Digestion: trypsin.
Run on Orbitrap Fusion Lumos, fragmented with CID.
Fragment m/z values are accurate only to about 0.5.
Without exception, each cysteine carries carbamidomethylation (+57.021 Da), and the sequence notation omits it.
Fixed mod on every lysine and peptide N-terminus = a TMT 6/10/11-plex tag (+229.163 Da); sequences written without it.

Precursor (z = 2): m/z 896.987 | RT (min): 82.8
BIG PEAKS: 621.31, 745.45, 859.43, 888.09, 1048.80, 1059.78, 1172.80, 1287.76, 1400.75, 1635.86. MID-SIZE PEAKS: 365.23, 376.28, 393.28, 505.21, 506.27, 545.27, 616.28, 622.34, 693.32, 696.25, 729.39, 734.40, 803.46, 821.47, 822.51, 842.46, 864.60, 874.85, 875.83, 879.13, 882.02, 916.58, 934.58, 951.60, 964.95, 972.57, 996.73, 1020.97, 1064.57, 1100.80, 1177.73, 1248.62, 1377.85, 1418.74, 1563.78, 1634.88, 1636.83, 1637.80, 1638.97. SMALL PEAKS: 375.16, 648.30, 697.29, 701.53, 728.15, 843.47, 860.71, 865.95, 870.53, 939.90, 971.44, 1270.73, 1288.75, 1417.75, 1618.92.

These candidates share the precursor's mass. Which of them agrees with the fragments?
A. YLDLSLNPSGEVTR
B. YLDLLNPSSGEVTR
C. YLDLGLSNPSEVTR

It is A, YLDLSLNPSGEVTR.

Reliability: very strong
Fragment ions:
mz,ion
375.16,y3
648.30,y6
745.45,y7
859.43,y8
972.57,y9
1059.78,y10
1172.80,y11
1287.76,y12
1400.75,y13
393.28,b1
506.27,b2
621.31,b3
734.40,b4
821.47,b5
934.58,b6
1048.80,b7
1418.74,b11
1618.92,b13
842.46,y8-NH3
1270.73,y12-NH3
803.46,b5-H2O
916.58,b6-H2O
365.23,a1
888.09,p-H2O^2
622.34,b3 isotope
822.51,b5 isotope
843.47,y8-NH3 isotope
1288.75,y12 isotope